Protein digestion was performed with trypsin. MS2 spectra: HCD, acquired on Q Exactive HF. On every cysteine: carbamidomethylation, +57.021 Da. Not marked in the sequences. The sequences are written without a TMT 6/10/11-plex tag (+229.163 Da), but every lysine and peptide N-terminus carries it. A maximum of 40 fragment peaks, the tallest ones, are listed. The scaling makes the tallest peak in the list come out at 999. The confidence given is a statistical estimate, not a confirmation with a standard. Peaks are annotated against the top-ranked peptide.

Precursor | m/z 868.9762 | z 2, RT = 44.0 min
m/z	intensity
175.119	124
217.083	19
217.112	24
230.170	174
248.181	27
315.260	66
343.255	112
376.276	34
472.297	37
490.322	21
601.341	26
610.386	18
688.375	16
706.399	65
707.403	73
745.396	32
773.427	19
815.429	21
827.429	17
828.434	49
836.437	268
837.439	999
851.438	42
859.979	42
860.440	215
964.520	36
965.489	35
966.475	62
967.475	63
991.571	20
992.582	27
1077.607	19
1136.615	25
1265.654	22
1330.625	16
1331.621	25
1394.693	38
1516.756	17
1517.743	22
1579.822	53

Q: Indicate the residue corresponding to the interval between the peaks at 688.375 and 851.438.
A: The residue matching the gap of 163.063 is tyrosine (Y), residue mass 163.063.

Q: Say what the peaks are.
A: 175.119 (y(1)), 773.427 (y(7)), 1136.615 (y(10)), 1265.654 (y(11)), 1394.693 (y(12)), 343.255 (b(1)), 472.297 (b(2)), 601.341 (b(3)), 688.375 (b(4)), 851.438 (b(5)), 964.520 (b(6)), 1077.607 (b(7)), 315.260 (a(1)), 230.170 (cleaved tag)

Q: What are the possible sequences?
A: IEESYILNSNLGR, confident

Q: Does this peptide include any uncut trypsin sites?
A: No.